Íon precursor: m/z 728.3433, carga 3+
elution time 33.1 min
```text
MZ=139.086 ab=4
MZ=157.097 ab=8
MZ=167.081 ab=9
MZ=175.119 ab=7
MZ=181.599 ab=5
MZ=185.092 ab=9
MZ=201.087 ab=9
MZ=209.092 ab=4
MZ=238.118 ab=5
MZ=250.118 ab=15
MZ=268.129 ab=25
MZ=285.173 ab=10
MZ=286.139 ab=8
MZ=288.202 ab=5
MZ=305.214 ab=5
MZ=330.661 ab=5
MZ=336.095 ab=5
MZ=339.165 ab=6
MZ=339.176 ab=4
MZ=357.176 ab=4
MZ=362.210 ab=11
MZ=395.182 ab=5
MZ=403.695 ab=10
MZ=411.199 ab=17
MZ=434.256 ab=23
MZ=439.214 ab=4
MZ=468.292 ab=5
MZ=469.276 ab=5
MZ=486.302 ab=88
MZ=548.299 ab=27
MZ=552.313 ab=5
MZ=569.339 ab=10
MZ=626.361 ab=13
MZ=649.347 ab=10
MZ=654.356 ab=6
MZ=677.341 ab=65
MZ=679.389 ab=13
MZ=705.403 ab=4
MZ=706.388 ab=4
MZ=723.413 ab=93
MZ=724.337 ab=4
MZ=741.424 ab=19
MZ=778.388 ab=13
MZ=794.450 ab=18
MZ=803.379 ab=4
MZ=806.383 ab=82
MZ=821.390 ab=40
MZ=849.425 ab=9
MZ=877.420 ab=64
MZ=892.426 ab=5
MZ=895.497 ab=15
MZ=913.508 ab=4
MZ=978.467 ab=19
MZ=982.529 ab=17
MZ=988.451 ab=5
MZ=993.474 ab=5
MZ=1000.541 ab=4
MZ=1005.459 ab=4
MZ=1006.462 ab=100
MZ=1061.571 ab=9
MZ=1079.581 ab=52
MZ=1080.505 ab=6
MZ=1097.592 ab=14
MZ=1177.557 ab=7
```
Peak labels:
175.119	y1 +R
288.202	y2 +L
486.302	y4 +PT
724.337	y6 +GT[+79.9663]
821.390	y7 +P
411.199	y7^2
892.426	y8 +A
993.474	y9 +T
1080.505	y10 +S
1177.557	y11 +P
434.256	b1 +[+304.2071]-E
548.299	b2 +N
677.341	b3 +E
806.383	b4 +E
877.420	b5 +A
1006.462	b6 +E
468.292	y4-H2O
469.276	y4-NH3
569.339	y5-H3PO4
285.173	y5-H3PO4^2
626.361	y6-H3PO4
723.413	y7-H3PO4
803.379	y7-H2O
362.210	y7-H3PO4^2
794.450	y8-H3PO4
895.497	y9-H3PO4
982.529	y10-H3PO4
1079.581	y11-H3PO4
988.451	b6-H2O
649.347	a3
778.388	a4
849.425	a5
978.467	a6
157.097	int(PS-CO)
167.081	int(PS-H2O)
185.092	int(PS)
201.087	int(EA)
268.129	int(PST-H2O)
286.139	int(PST)
336.095	int(PGT[+79.9663])
357.176	int(PSTA)
305.214	whole tag
Leading candidate: [+304.2071]-ENEEAEPSTAPGT[+79.9663]PTLR
Posterior probability: 99%
Modifications: a TMTpro tag on the N-terminus and phosphorylation on T13; Monoisotopic mass: 2182.0116 Da; Precursor error: -1.6 ppm; Share of listed intensity explained: 86%; Bond coverage: 14 of 16; From protein: ATP-binding cassette sub-family C member 4 (Abcc4, E9Q236); Protein's organism: Mus musculus; Precursor neutral mass: 2182.008 Da

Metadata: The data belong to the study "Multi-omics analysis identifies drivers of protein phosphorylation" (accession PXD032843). Organism of origin: Mus musculus. Recorded for this sample: strain: Collaborative Cross strains (mixed in multiplex); material: heart; treatment: fasted 6 hours; extract: Fe-NTA phosphopeptide enrichment; multiplexed samples: male and female mice of 58 Collaborative Cross strains plus pooled reference. Cleavage enzyme: trypsin. Fragmentation used: HCD.